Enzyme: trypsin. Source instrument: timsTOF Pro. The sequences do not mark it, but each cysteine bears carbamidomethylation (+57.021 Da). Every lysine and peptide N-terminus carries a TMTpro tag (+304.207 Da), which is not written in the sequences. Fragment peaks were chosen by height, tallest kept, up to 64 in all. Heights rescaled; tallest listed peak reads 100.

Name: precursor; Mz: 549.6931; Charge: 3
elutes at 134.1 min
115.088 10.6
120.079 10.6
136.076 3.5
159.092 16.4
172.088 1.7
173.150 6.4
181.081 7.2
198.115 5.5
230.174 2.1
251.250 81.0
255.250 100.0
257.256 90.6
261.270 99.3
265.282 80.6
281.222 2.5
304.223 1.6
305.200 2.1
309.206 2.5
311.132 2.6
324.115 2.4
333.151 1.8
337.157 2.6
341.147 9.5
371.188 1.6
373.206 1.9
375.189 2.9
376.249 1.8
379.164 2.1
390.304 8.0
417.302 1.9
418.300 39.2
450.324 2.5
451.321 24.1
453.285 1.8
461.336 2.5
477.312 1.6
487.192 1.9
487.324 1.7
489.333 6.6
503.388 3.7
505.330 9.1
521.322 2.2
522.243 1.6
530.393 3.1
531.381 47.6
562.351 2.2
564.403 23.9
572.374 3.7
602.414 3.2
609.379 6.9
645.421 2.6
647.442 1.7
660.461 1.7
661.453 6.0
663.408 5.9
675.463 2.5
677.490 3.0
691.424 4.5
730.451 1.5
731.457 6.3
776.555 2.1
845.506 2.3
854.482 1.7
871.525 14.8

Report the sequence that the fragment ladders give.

The precursor's neutral mass is 1646.057 Da, given m/z 549.6931 and charge 3+.

Reading from the C-terminal end, the y series starts at water plus a proton (19.018):
y1 451.321: +432.303 = K(+304.21)
y2 564.403: +113.082 = L/I
y3 677.490: +113.087 = L/I
y4 776.555: +99.065 = V
Difference between MH+ and the last y ion: 870.51 = a gap (residues unknown)

Start at 1.007 (a proton) and follow the b series from the N-terminus:
b1 418.300: +417.293 = L/I with the terminal +304.21
b2 531.381: +113.081 = L/I
b 871.525: +340.144 = a gap (residues unknown)

What the steps support is LL(340.144 Da)VLLK; they leave the rest open. L is written for L/I.

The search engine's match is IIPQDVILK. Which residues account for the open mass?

The gap of 340.144 is PQD, calculated 340.138.
The whole peptide comes to 1646.063 Da, against 1646.057 measured.

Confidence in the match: high
Ion assignments:
- internal PQD, 341.147
- a1, 390.304
- b1, 418.300
- y1, 451.321
- a2, 503.388
- b2, 531.381
- y2, 564.403
- y3-NH3, 660.461
- y3, 677.490
- y4, 776.555
- b5, 871.525